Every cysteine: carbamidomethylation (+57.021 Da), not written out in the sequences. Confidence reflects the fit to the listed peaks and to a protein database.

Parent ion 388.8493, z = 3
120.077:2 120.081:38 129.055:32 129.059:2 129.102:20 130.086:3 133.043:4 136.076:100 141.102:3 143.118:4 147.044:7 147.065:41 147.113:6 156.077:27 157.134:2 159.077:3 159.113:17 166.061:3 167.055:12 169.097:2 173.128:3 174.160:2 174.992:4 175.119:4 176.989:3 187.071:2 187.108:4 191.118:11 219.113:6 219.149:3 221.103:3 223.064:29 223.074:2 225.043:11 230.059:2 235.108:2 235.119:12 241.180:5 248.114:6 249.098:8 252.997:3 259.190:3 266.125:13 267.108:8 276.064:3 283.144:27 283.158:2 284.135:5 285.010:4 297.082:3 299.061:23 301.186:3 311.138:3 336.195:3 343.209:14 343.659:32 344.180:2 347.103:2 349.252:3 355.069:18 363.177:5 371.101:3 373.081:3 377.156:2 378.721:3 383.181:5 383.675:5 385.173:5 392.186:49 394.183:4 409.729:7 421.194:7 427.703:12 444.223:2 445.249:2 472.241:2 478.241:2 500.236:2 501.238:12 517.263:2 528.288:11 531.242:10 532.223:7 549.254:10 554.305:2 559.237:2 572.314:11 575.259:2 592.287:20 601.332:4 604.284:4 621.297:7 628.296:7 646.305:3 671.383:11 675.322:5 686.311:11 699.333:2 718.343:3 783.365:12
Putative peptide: CDAFVDRPGK [50%]
Peaks accounted for: 147.113 is y1, 301.186 is y3, 572.314 is y5, 671.383 is y6, 336.195 is y6^2, 409.729 is y7^2, 445.249 is y8^2, 276.064 is b2, 347.103 is b3, 129.102 is y1-H2O, 130.086 is y1-NH3, 187.108 is y2-NH3, 554.305 is y5-H2O, 133.043 is a1, 383.181 is parent-NH3^3, 120.081 is Imm-F

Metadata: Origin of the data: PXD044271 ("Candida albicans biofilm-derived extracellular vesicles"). The sample derives from Candida albicans. Sample details: strain: SC5314; material: biofilm-derived extracellular vesicles; medium: RPMI 1640 with HEPES; time: 48 h biofilm growth. The digest was prepared with trypsin. Source instrument: Q Exactive HF.